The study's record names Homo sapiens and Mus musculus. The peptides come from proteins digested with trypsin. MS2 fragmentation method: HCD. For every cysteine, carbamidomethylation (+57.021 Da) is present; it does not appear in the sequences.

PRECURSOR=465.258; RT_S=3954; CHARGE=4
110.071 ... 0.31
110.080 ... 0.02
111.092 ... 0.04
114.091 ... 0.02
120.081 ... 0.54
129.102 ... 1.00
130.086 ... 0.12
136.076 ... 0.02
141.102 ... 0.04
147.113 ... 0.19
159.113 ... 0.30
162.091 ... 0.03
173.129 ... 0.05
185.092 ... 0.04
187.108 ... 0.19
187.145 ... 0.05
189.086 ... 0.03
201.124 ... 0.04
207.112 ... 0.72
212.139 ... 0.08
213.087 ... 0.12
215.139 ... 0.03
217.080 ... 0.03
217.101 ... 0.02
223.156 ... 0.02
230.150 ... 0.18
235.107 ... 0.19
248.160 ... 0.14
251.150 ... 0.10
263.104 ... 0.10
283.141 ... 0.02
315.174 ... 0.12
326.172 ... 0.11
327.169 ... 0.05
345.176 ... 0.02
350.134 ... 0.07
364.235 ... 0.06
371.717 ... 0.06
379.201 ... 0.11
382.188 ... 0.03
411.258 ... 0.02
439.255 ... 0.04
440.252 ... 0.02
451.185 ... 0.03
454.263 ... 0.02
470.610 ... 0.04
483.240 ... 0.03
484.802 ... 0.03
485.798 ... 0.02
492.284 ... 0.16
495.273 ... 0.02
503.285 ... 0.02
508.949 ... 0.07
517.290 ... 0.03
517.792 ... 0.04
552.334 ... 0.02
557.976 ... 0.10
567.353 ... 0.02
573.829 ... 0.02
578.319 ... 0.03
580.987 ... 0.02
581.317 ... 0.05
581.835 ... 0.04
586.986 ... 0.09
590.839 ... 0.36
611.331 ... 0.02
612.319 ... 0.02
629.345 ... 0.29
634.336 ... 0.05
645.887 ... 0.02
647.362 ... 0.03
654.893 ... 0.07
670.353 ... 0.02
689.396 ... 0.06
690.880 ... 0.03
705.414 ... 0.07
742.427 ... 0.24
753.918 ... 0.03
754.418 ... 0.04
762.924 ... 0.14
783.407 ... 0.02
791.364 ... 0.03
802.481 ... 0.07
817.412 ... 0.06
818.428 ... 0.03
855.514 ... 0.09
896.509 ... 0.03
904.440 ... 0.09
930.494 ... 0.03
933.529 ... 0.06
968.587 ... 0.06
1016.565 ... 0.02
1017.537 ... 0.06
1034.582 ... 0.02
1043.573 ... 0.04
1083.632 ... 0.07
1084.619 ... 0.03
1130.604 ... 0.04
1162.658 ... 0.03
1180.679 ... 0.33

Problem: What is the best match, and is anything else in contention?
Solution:
* VSFDTKPDLLLHLMTK (prob. 99%)

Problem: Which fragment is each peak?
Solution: H immonium at 110.07 | F immonium at 120.08 | y1-18 at 129.10 | y1-17 at 130.09 | y1 at 147.11 | a2 at 159.11 | internal PD-28 at 185.09 | b2 at 187.11 | internal DT-28 at 189.09 | internal SF-28 at 207.11 | internal PD at 213.09 | internal DT at 217.08 | internal LH-28 at 223.16 | y2-18 at 230.15 | internal SF at 235.11 | y2 at 248.16 | internal LH at 251.15 | internal FD at 263.10 | y5^2 at 315.17 | internal PDL at 326.17 | internal DTK-18 at 327.17 | internal DTK at 345.18 | internal SFD at 350.13 | internal LLH at 364.24 | y6^2 at 371.72 | y3 at 379.20 | internal HLM at 382.19 | internal PDLL at 439.26 | internal SFDT at 451.19 | internal KPDL at 454.26 | y12^3 at 470.61 | internal HLMT at 483.24 | y8^2 at 484.80 | y4 at 492.28 | internal LHLM at 495.27 | y13^3 at 508.95 | y14^3 at 557.98 | y10-18^2 at 581.84 | y15^3 at 586.99 | y10^2 at 590.84 | y5-18 at 611.33 | y5-17 at 612.32 | y5 at 629.35 | y11-18^2 at 645.89 | y11^2 at 654.89 | internal PDLLLH at 689.40 | y12^2 at 705.41 | y6 at 742.43 | y13-18^2 at 753.92 | y13-17^2 at 754.42 | y13^2 at 762.92 | y7 at 855.51 | y8 at 968.59 | y9 at 1083.63 | y10-18 at 1162.66 | y10 at 1180.68

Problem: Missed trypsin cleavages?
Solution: Zero.

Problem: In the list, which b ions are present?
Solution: b2.

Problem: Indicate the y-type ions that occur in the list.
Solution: y1, y2, y3, y4, y5, y6, y7, y8, y9, y10, y11, y12, y13, y14 and y15.

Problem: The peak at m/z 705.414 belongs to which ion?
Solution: m/z 705.414 = y12^2; the last 12 residues (TKPDLLLHLMTK), charge 2+.